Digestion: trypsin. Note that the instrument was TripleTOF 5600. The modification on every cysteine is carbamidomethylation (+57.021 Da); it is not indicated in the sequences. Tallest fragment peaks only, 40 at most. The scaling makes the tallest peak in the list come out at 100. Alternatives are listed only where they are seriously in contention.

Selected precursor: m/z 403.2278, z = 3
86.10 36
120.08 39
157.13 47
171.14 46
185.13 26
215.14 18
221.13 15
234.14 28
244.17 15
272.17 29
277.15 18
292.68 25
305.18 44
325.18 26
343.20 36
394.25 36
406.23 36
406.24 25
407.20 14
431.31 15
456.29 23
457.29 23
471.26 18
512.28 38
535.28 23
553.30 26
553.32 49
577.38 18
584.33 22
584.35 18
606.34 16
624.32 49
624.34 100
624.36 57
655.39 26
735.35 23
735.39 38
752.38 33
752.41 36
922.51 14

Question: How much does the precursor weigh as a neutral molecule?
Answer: Applying (m/z − 1.00728) × 3 yields 1206.662 Da.

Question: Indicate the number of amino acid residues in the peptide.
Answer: It has 12 residues.

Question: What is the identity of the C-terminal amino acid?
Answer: Lysine, written K.

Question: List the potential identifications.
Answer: AITGIQAFTASK (0.99)

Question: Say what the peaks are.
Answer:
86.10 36 imm(L/I)
120.08 39 imm(F)
157.13 47 a2
171.14 46 ?
185.13 26 b2
215.14 18 int IT
221.13 15 ?
234.14 28 y2
244.17 15 ?
272.17 29 ?
277.15 18 y5²⁺
292.68 25 ?
305.18 44 y3
325.18 26 b4-H2O
343.20 36 b4
394.25 36 ?
406.23 36 y4
406.24 25 ?
407.20 14 ?
431.31 15 ?
456.29 23 b5
457.29 23 ?
471.26 18 ?
512.28 38 y10²⁺
535.28 23 y5-H2O
553.30 26 y5
553.32 49 ?
577.38 18 ?
584.33 22 ?
584.35 18 b6
606.34 16 y6-H2O
624.32 49 ?
624.34 100 y6
624.36 57 ?
655.39 26 b7
735.35 23 ?
735.39 38 y7-NH3
752.38 33 ?
752.41 36 ?
922.51 14 y9

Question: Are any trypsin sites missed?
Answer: Missed sites: 0.

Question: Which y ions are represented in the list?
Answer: y2, y3, y4, y5, y6, y9 and y10.